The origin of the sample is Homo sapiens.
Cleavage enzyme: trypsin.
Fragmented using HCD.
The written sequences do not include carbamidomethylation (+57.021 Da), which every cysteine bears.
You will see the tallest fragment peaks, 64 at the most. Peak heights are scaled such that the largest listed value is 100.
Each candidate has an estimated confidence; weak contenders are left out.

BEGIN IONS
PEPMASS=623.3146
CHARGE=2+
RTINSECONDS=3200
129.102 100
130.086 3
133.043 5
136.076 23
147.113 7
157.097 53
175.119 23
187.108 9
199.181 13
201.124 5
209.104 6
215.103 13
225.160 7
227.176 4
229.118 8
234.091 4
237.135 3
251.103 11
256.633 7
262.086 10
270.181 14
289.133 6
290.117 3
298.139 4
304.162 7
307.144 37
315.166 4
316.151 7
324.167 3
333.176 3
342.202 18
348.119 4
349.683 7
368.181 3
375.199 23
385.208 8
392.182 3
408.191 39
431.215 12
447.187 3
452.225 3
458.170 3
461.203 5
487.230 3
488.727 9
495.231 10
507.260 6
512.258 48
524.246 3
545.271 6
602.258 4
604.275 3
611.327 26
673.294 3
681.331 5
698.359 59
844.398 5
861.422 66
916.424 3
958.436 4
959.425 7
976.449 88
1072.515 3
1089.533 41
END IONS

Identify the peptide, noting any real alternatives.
{"(carb)-ILDYSVHAER": 0.99}

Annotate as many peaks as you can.
129.102 a1; 136.076 Imm-Y; 157.097 b1; 175.119 y1; 187.108 internal SV; 201.124 internal LD-CO; 209.104 internal HA; 229.118 internal LD; 237.135 internal VH; 251.103 internal YS; 270.181 b2; 304.162 y2; 324.167 internal SVH; 349.683 y6^2; 375.199 y3; 385.208 b3; 392.182 internal LDY; 431.215 y7^2; 487.230 internal YSVH; 488.727 y8^2; 495.231 y4-NH3; 512.258 y4; 545.271 y9^2; 611.327 y5; 681.331 y6-NH3; 698.359 y6; 844.398 y7-NH3; 861.422 y7; 958.436 y8-H2O; 959.425 y8-NH3; 976.449 y8; 1072.515 y9-NH3; 1089.533 y9

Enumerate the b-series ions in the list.
b1, b2 and b3.

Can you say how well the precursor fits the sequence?
Calculation gives m/z 623.3148, hence an error of -0.2 ppm.

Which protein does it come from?
Protein canopy homolog 4 (CNPY4, Q8N129), residues 97 to 106.

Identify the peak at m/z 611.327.
m/z: 611.327 | Ion: y5 | Description: the last 5 residues (VHAER), charge 1+